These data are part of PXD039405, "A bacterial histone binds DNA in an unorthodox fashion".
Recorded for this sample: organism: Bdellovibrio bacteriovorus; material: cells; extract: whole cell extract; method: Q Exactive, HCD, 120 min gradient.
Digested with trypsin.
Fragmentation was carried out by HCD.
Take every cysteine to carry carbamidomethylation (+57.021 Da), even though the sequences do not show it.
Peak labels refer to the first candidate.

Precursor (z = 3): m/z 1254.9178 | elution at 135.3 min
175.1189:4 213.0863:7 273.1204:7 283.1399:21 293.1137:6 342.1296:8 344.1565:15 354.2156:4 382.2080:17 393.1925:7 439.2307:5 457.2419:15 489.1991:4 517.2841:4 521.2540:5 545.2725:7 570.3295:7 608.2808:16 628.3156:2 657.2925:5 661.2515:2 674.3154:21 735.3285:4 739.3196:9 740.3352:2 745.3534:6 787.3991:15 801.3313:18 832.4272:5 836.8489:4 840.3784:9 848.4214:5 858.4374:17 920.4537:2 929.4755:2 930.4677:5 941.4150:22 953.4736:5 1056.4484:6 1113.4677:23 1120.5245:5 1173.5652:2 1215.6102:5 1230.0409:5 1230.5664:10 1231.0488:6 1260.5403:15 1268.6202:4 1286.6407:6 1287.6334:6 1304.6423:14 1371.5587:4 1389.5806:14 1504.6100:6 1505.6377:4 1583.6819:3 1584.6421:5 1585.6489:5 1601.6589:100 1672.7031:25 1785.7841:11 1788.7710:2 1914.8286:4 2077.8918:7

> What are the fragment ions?
1601.66: y14+
1672.70: y15+
1113.47: y10+
941.42: y8+
674.32: internal PGQVYE
283.14: internal PGQ
801.33: y14++
382.21: internal PGQV
608.28: y5+
344.16: b4+
457.24: b5+
1260.54: y11+
1304.64: b14+
1389.58: y12+
1785.78: y16+
840.38: y7+
739.32: y6+
342.13: internal PDE
545.27: internal PGQVY
570.33: b6+
273.12: b3+
2077.89: y18+
213.09: internal PD
393.19: y3+
1287.63: b14-NH3+
1504.61: y13+
1286.64: b14-H2O+
293.11: internal YE
1056.45: y9+
1585.65: y14-NH3+ iso1
832.43: b8+
1120.52: b12+
439.23: b5-H2O+
1584.64: y14-NH3+
1230.04: y22++
1215.61: b13-H2O+
521.25: y4+
1914.83: y17+
836.85: y15++
1371.56: y12-H2O+
175.12: y1+
489.20: internal PDEF
661.25: internal PDEFGD

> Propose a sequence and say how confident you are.
GSQAIIDFSGGSLAPGQVYELAPDEFGDTTMSQSMR
How sure: 0.99
Also possible: none in contention

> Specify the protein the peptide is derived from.
Outer membrane protein beta-barrel domain-containing protein (B9G79_07110, A0A1Z3N7C6, Bdellovibrio bacteriovorus), residues 29 to 64.

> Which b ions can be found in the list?
b3, b4, b5, b6, b8, b12 and b14.